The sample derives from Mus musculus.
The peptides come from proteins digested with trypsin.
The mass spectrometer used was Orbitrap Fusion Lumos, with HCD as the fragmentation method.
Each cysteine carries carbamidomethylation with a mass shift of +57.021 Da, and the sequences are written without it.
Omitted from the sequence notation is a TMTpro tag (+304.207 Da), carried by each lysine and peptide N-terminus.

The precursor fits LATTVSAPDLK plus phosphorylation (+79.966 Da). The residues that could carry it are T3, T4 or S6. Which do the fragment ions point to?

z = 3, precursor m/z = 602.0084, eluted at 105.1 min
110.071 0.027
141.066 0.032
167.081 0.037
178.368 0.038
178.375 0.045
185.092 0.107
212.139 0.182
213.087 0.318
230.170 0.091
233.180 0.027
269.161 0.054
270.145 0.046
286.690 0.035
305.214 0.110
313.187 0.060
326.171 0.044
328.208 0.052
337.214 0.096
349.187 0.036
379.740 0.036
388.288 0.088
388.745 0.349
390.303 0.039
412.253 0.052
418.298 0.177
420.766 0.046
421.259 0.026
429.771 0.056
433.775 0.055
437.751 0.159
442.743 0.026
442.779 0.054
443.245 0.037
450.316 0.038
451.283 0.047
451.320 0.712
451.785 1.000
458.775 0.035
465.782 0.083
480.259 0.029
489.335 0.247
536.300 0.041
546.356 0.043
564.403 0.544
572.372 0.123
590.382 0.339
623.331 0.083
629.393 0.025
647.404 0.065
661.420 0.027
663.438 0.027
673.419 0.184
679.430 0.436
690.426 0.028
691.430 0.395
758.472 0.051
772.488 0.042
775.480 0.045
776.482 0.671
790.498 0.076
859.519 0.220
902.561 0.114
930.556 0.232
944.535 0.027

There is a fit between b4 at 691.430 and b5 at 790.498 and S6, and none between b4 at 691.430 and b5 at 790.498 and T4. b3 at 590.382, b4 at 691.430 and b5 at 790.498 can be matched with the modification on S6, but not with it on T3. Site = S6; peptide = LATTVS(ph)APDLK.

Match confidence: secure, 99%
Fragment annotation: 185.09: internal-PD-CO | 213.09: internal-PD | 305.21: cleaved tag | 326.17: internal-PDL | 379.74: y4-H2O²⁺ | 388.75: y4²⁺ | 390.30: a1 | 418.30: b1 | 451.32: y1 | 458.78: y6-H3PO4²⁺ | 489.34: b2 | 564.40: y2 | 572.37: b3-H2O | 590.38: b3 | 661.42: y3-H2O | 663.44: a4 | 673.42: b4-H2O | 679.43: y3 | 691.43: b4 | 758.47: y4-H2O | 772.49: b5-H2O | 776.48: y4 | 790.50: b5 | 859.52: b6-H3PO4 | 930.56: b7-H3PO4